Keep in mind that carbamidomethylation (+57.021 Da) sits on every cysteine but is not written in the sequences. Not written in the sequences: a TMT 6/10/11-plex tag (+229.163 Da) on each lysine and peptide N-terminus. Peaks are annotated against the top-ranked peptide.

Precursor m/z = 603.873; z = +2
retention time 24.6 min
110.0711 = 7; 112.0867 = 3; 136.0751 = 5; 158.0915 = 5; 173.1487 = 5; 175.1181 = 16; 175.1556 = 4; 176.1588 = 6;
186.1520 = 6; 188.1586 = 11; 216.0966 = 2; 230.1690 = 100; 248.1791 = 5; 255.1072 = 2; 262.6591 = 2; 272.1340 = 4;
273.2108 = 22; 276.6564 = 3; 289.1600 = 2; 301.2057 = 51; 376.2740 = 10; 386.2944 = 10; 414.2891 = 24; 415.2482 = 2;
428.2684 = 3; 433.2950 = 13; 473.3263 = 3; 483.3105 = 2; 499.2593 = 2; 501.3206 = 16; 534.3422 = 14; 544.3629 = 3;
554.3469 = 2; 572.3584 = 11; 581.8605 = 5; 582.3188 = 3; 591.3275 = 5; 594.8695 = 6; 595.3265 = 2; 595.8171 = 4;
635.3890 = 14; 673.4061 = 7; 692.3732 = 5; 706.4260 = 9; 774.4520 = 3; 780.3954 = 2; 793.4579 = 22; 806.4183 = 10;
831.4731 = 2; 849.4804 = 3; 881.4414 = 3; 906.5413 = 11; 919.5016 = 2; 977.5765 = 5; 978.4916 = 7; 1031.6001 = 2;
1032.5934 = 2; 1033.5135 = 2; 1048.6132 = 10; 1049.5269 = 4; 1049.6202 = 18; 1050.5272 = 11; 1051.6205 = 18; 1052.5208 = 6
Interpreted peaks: 230.17 is cleaved tag, 301.21 is b1, 414.29 is b2, 273.21 is a1, 793.46 is y6, 501.32 is b3, 635.39 is y4, 534.34 is y3, 433.30 is y2, 906.54 is y7, 572.36 is b4, 386.29 is a2, 376.27 is y1, 706.43 is y5, 673.41 is b5, 594.87 is precursor-H2O^2, 774.45 is b6, 473.33 is a3, 544.36 is a4, 554.35 is b4-H2O, 831.47 is b7, 483.31 is b3-H2O
Interpretation: AISATTGK
Confidence: almost certain
Mods: only the fixed ones; Elemental formula: C47[13C]8H97N11[15N]2O16; Calculated monoisotopic mass: 1205.7385 Da; Explained intensity: 61%; Measured neutral mass: 1205.731 Da

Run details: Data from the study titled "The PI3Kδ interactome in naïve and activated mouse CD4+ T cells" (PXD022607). Material from Mus musculus was analysed. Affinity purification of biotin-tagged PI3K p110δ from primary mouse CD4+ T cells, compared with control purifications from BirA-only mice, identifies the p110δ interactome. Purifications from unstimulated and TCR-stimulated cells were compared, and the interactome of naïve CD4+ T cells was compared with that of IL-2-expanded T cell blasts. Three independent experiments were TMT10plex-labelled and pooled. Sample conditions: material: CD4+ T cell blasts; extract: streptavidin affinity purification; mixed: p110δ-AviTag vs control pull-down, unstimulated vs TCR-stimulated. The proteins underwent trypsin digestion. Instrument and fragmentation method: Q Exactive Plus, HCD.